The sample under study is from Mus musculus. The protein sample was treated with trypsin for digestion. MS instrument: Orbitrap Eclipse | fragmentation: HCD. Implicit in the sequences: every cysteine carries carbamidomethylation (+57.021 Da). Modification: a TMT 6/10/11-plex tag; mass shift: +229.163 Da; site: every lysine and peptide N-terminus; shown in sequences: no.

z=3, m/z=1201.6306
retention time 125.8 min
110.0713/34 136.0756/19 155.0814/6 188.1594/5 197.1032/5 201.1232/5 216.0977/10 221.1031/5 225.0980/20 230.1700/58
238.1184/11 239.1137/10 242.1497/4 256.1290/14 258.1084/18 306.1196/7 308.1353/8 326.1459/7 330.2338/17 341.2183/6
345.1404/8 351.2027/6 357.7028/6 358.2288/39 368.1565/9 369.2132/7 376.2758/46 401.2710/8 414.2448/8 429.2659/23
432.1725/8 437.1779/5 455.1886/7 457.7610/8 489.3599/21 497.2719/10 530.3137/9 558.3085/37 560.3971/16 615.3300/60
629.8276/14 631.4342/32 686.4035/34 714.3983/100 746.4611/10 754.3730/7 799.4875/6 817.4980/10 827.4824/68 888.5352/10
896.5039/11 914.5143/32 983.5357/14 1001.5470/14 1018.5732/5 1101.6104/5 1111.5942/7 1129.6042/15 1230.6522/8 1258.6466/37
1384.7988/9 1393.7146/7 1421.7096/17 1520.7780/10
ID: QAEGVLSSQEYVLSHTEMPGTLQAADAAIK
Confidence in the match: 99%
PTMs: only the fixed ones; Elemental formula: C151[13C]8H258N38[15N]2O52S; Bond coverage: 20 of 29; Observed mass: 3601.870 Da
Annotated peaks: imm(H) = 110.0713, imm(Y) = 136.0756, int. PG = 155.0814, int. SH-CO = 197.1032, int. LS = 201.1232, int. SQ = 216.0977, int. HT-H2O = 221.1031, int. SH = 225.0980, intact tag = 230.1700, int. PGT-H2O = 238.1184, int. HT = 239.1137, int. LQ = 242.1497, int. PGT = 256.1290, int. QE = 258.1084, int. SHT-H2O = 308.1353, int. SHT = 326.1459, a1 = 330.2338, int. SQE = 345.1404, b1 = 358.2288, int. HTE = 368.1565, int. PGTL = 369.2132, y1 = 376.2758, a2 = 401.2710, b2 = 429.2659, int. SSQE = 432.1725, int. SHTE = 455.1886, y2 = 489.3599, int. PGTLQ = 497.2719, a3 = 530.3137, b3 = 558.3085, y3 = 560.3971, b4 = 615.3300, y4 = 631.4342, a5 = 686.4035, b5 = 714.3983, y5 = 746.4611, y6-H2O = 799.4875, y6 = 817.4980, b6 = 827.4824, y7 = 888.5352, b7-H2O = 896.5039, b7 = 914.5143, b8-H2O = 983.5357, b8 = 1001.5470, a9 = 1101.6104, b9-H2O = 1111.5942, b9 = 1129.6042, a10 = 1230.6522, b10 = 1258.6466, y12 = 1384.7988, a11 = 1393.7146, b11 = 1421.7096, b12 = 1520.7780